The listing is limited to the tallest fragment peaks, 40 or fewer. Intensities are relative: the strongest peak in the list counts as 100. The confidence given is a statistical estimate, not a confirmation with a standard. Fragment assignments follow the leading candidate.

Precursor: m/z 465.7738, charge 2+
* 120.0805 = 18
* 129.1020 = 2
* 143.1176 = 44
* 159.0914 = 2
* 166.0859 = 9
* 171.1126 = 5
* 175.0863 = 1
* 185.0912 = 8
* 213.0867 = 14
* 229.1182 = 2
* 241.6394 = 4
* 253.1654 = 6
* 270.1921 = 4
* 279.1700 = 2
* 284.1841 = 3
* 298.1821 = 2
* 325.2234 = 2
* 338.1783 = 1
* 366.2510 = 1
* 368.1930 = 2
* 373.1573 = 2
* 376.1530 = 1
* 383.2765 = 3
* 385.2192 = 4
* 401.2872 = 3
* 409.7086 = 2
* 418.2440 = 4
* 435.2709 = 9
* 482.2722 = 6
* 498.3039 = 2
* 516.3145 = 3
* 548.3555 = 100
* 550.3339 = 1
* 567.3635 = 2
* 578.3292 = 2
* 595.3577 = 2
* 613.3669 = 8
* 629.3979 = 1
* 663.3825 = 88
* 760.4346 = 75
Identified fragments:
166.0859: y1 +F
279.1700: y2 +L
435.2709: y3 +R
548.3555: y4 +I
663.3825: y5 +D
760.4346: y6 +P
171.1126: b2 +GI
418.2440: y3-NH3
143.1176: a2
185.0912: internal PD-CO
213.0867: internal PD
229.1182: internal DI
270.1921: internal IR
383.2765: internal IRL
385.2192: internal DIR
482.2722: internal PDIR
498.3039: internal DIRL
595.3577: internal PDIRL
120.0805: immonium F
Proposed peptide: GIPDIRLF [0.99]
Modifications: none
Chemical formula: C44H71N11O11
Calculated mass: 929.5335 Da
Backbone bonds with an ion: 6 of 7
Protein match: phenylalanine--tRNA ligase (fars-2, G5ECI8)
Organism: Caenorhabditis elegans
Order not fixed by the main ion series: G1-I2

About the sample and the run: The sample derives from Caenorhabditis elegans. The sample: strain: syp-4::ha(ie29); gfp::cosa-1(meIs8); genotype: HA-tagged SYP-4, GFP-tagged COSA-1; material: meiotic nuclei from germline; time: young adult (48 hours after L1); medium: peptone-enriched nematode growth medium with E. coli OP50; treatment: bait: anti-HA antibody (SYP-4::HA); extract: anti-HA immunoprecipitation, in-gel digestion. Proteins were proteolysed with chymotrypsin.